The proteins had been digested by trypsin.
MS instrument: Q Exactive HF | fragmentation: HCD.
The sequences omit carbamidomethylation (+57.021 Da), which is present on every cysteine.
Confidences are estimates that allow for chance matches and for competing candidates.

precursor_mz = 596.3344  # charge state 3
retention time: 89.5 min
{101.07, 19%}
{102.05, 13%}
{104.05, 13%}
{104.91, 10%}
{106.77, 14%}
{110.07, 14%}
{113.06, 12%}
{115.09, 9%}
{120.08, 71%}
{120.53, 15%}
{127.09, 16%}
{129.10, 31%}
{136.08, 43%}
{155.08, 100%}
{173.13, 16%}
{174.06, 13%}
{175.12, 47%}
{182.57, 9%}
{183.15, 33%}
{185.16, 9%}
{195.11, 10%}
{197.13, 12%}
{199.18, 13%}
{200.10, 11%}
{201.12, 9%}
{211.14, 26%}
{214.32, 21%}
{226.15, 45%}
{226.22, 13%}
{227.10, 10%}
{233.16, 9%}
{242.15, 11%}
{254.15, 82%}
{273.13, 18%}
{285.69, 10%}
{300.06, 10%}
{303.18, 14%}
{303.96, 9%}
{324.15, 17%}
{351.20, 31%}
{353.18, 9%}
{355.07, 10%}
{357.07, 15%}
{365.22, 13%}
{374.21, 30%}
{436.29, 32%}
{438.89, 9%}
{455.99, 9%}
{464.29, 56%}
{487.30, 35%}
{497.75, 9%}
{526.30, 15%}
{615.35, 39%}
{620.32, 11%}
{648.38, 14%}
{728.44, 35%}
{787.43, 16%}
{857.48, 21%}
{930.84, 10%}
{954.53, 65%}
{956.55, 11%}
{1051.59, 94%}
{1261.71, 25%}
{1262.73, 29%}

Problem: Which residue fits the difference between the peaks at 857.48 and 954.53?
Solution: The gap comes to 97.05. The residue that fits is proline (P), residue mass 97.05.

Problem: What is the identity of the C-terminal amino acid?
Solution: R (arginine).

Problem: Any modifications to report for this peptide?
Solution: Yes, report acetylation on the N-terminus.

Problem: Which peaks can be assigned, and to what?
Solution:
y1 175.12
y2 303.18
y3 374.21
y4 487.30
y5 615.35
y6 728.44
y7 857.48
y8 954.53
y9 1051.59
y9^2 526.30
y11 1261.71
b1 174.06
b2 273.13
VPG internal 254.15
PPE internal 324.15
PGVP internal 351.20
PGVPL internal 464.29
imm Q 101.07
imm E 102.05
imm M 104.05
y11+i 1262.73

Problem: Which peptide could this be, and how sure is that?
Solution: [Acetyl]-MVPGVPLPPEIQLAQR
How sure: very strong, 99%

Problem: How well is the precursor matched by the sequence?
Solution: The m/z calculates to 596.3343, so the error is +0.1 ppm.

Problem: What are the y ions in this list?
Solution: y1, y2, y3, y4, y5, y6, y7, y8, y9 and y11.